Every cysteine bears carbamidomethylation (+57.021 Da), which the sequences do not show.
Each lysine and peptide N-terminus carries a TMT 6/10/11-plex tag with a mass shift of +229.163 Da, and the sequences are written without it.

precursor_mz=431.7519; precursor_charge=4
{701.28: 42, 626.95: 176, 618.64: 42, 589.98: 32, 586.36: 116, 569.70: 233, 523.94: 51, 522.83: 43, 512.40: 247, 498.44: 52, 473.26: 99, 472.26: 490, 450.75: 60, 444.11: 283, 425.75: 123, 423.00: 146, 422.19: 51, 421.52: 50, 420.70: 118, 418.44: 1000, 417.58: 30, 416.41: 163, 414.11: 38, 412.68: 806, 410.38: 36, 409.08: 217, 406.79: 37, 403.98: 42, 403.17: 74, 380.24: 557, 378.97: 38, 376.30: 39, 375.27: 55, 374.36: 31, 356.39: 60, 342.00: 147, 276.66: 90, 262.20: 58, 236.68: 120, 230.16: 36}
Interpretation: KGIEHDNPISR (99%)
Modifications: only the fixed ones | Formula: C69[13C]8H128N20[15N]2O22 | Theoretical neutral mass: 1722.9783 Da | Cleavages seen: 6 of 10 | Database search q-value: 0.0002 | Protein match: Transformation/transcription domain-associated protein (TRRAP, Q9Y4A5) | Protein positions: 3604-3614 | Taxon: Homo sapiens | Order taken from the database: K1-E4, S10-R11
Ion assignments:
236.68 y(4)(2+)
262.20 y(2)
375.27 y(3)
380.24 y(10)(3+) or b(6)(3+)
418.44 b(7)(3+)
444.11 b(4)(2+)
472.26 y(4)
473.26 y(4) iso1
512.40 b(5)(2+)
569.70 y(10)(2+) or b(6)(2+)
586.36 y(5)
626.95 b(7)(2+)
701.28 y(6)

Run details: Sample source (organism): Homo sapiens. Sample conditions: run type: fraction series; material: hiPSC-derived pancreatic endocrine cells and adult pancreatic islets (mixed in TMT pool); extract: basic pH reversed-phase peptide fraction. The digest was prepared with trypsin. Instrument = Orbitrap Fusion; fragmentation = CID. The fragment scans are low resolution (about ±0.5 m/z).